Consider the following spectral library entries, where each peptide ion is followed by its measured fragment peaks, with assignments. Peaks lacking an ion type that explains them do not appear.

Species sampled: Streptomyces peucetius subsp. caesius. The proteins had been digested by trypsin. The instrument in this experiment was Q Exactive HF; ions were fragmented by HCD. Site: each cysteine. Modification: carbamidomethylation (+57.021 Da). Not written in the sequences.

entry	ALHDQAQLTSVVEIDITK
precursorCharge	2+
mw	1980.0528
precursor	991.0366
M/Z I(rel) ion
147.113 35 y1
201.124 13 int. VE-CO
215.139 12 int. LT
229.118 36 int. VE
230.150 26 y2-H2O
248.161 91 y2
253.094 83 int. HD
304.176 45 b3-H2O
322.188 100 b3
330.166 10 int. DIT
340.152 9 int. EID-H2O
358.163 13 int. EID
361.245 49 y3
381.153 24 int. HDQ
437.215 66 b4
443.249 9 int. IDIT
452.190 16 int. HDQA
457.230 17 int. VEID
476.272 77 y4
524.266 15 b10-H2O^2+
548.250 10 b5-NH3
565.275 56 b5
573.800 21 b11-H2O^2+
589.358 42 y5
608.316 10 a6
636.313 57 b6
718.397 44 y6
736.374 12 a7
746.357 9 b7-H2O
764.371 57 b7
817.471 36 y7
877.457 49 b8
898.968 33 y16^2+
916.534 15 y8
960.490 18 b9-H2O
978.503 21 b9
1003.566 28 y9
1047.521 20 b10-H2O
1048.511 14 b10-NH3
1065.533 18 b10
1104.617 69 y10
1146.587 26 b11-H2O
1164.613 24 b11
1217.696 40 y11
1263.669 23 b12
1328.725 12 y12-NH3
1345.759 26 y12
1392.699 23 b13
1416.801 36 y13
1505.783 10 b14
1527.826 19 y14-NH3
1544.844 23 y14
1620.804 18 b15
1659.881 29 y15
//
Match confidence: 99%

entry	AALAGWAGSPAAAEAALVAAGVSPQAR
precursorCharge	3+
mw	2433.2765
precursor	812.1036
M/Z I(rel) ion
169.097 8 int. PA
175.119 14 y1
185.128 4 int. AL
185.165 10 int. LV-CO
200.103 5 int. QA
201.087 12 int. AE
213.160 9 int. LV
226.118 9 int. PQ
246.156 4 y2
256.166 21 b3
271.140 5 y5-NH3^2+
272.123 9 int. AAE
297.156 5 int. PQA
311.171 4 int. PAAA
327.203 13 b4
356.227 5 a5
384.224 5 b5
440.212 8 int. PAAAE
454.242 14 y4-NH3
471.268 45 y4
511.252 7 int. PAAAEA
541.273 5 y5-NH3
542.310 11 a6
558.300 44 y5
570.304 31 b6
641.342 21 b7
657.371 22 y6
698.355 5 b8
714.390 100 y7
767.391 5 b9-H2O
785.423 62 y8
839.429 6 y9-NH3
856.465 61 y9
953.478 6 b11
955.530 31 y10
1024.526 12 b12
1068.611 10 y11
1095.552 7 b13
1139.642 5 y12
1224.594 5 b14
1366.674 6 b16
//
Match confidence: 99%

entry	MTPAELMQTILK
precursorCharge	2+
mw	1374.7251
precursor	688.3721
M/Z I(rel) ion
104.053 23 imm. M
129.103 37 y1-H2O
130.086 27 y1-NH3
147.113 48 y1
205.101 72 a2
233.096 32 b2
242.186 13 y2-H2O
260.196 45 y2
270.145 11 int. TPA
298.140 93 int. PAE
314.172 15 int. AEL
373.283 15 y3
411.223 43 int. PAEL
474.328 29 y4
542.261 19 int. PAELM
563.314 13 y10-H2O^2+
572.327 72 y10^2+
585.363 12 y5-NH3
602.388 27 y5
670.328 20 int. PAELMQ
733.426 80 y6
846.515 73 y7
957.552 15 y8-H2O
975.552 100 y8
1046.592 85 y9
1143.651 58 y10
//
Match confidence: 99%

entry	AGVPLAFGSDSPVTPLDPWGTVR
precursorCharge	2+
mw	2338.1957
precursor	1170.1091
M/Z I(rel) ion
169.134 2 int. VP-CO
175.120 4 y1
183.149 13 int. PL-CO
197.129 2 int. VP
211.144 14 int. PL
219.114 2 int. AF
228.133 2 b3
254.151 2 int. GVP
274.187 2 y2
276.132 1 int. AFG
282.181 20 int. PLA
297.194 2 a4
325.188 2 b4
367.235 2 int. GVPL
407.157 2 int. FGSD
429.251 4 int. PLAF
432.259 5 y4
438.271 3 b5
481.312 6 a6
486.270 2 int. PLAFG
509.308 6 b6
628.383 3 a7
656.376 3 b7
697.382 3 y6-H2O
698.366 3 y6-NH3
715.389 100 y6
830.413 4 y7
1002.490 2 b11
1040.552 26 y9
1141.603 10 y10
1240.660 2 y11
1337.720 18 y12
1424.755 11 y13
1539.784 4 y14
1626.800 5 y15
1683.836 13 y16
1830.913 7 y17
1901.954 3 y18
//
Match confidence: 99%